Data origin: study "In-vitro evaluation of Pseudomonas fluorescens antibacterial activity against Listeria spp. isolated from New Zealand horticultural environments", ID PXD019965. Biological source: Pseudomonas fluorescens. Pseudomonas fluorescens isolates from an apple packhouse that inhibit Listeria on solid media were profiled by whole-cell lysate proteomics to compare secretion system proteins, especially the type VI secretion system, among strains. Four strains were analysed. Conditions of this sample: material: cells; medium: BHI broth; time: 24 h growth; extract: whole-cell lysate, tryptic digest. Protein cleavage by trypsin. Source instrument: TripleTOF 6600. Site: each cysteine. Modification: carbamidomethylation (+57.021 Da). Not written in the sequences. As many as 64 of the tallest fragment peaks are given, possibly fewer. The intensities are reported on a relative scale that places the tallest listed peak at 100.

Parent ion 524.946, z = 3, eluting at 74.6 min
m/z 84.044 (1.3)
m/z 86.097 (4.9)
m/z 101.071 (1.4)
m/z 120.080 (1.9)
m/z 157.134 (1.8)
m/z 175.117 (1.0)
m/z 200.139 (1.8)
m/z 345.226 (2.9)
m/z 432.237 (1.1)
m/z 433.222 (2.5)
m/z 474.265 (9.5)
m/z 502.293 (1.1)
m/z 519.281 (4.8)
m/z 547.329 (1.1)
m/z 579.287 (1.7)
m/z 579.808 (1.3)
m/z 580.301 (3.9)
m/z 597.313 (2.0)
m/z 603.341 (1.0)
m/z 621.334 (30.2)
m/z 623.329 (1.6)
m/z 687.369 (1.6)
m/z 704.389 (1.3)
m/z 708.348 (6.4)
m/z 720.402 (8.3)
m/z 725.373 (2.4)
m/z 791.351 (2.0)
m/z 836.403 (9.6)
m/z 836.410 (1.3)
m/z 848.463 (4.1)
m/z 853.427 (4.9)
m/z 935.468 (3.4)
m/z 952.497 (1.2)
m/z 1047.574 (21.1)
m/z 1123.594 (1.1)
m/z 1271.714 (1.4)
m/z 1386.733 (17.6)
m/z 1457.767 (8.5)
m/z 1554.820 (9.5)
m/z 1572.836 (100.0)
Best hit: QALHFQQVFEVAR (0.99)
PTMs: none
Chemical formula: C72H109N21O19
Monoisotopic mass: 1571.8209 Da
Intensity explained: 36%
Protein: Arginine--tRNA ligase (argS, A0A379I677)
Position in protein: 373-385
Taxon: Pseudomonas fluorescens
Observed mass: 1571.816 Da
Explained peaks: 175.117 [y1] | 345.226 [y3] | 474.265 [y4] | 621.334 [y5] | 720.402 [y6] | 848.463 [y7] | 1123.594 [y9] | 687.369 [y11 2+] | 597.313 [b5] | 725.373 [b6] | 853.427 [b7] | 952.497 [b8] | 432.237 [b4-H2O] | 433.222 [b4-NH3] | 708.348 [b6-NH3] | 836.403 [b7-NH3] | 935.468 [b8-NH3] | 101.071 [a1] | 84.044 [E-H2O immonium] | 86.097 [L/I immonium] | 120.080 [F immonium]